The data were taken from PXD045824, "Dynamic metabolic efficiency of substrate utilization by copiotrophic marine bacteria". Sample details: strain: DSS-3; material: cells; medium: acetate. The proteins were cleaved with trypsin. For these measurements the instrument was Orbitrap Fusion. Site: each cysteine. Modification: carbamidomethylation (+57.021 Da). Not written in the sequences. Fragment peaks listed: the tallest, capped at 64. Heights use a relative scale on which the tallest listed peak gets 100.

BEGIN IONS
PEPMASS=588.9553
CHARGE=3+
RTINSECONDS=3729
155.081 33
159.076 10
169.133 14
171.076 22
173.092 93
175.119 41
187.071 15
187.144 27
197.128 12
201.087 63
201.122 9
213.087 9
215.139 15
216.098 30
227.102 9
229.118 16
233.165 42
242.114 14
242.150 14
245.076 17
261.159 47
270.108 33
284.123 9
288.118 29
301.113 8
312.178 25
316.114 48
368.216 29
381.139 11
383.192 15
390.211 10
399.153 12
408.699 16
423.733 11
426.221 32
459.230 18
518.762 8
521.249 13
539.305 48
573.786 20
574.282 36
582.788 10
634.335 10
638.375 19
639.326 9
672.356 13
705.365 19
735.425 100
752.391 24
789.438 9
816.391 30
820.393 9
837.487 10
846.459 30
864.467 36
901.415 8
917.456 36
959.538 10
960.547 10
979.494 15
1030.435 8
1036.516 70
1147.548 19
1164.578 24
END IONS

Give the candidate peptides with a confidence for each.
AEDATLQGDEPVLNHR
Certainty: 99%
Competing matches: none found

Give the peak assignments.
[(159.076, "DA-CO internal"), (169.133, "PV-CO internal"), (173.092, "a2+"), (175.119, "y1+"), (187.071, "DA internal"), (187.144, "TL-CO internal"), (197.128, "PV internal"), (201.087, "b2+"), (215.139, "TL internal"), (227.102, "EP internal"), (242.150, "LQ internal"), (245.076, "ED internal"), (288.118, "a3+"), (301.113, "QGD internal"), (312.178, "y2+"), (316.114, "b3+"), (368.216, "y6++"), (399.153, "GDEP internal"), (423.733, "y7-H2O++"), (426.221, "y3+"), (518.762, "y9++"), (539.305, "y4+"), (573.786, "y10-H2O++"), (574.282, "y10-NH3++"), (582.788, "y10++"), (638.375, "y5+"), (735.425, "y6+"), (846.459, "y7-H2O+"), (864.467, "y7+"), (979.494, "y8+"), (1030.435, "b10+"), (1036.516, "y9+"), (1147.548, "y10-NH3+"), (1164.578, "y10+")]
Probable co-eluting peptide: TSAPDALMSGAR [z=2] - y4+ 390.211, y5+ 521.249, y6+ 634.335, y8+ 820.393, y9+ 917.456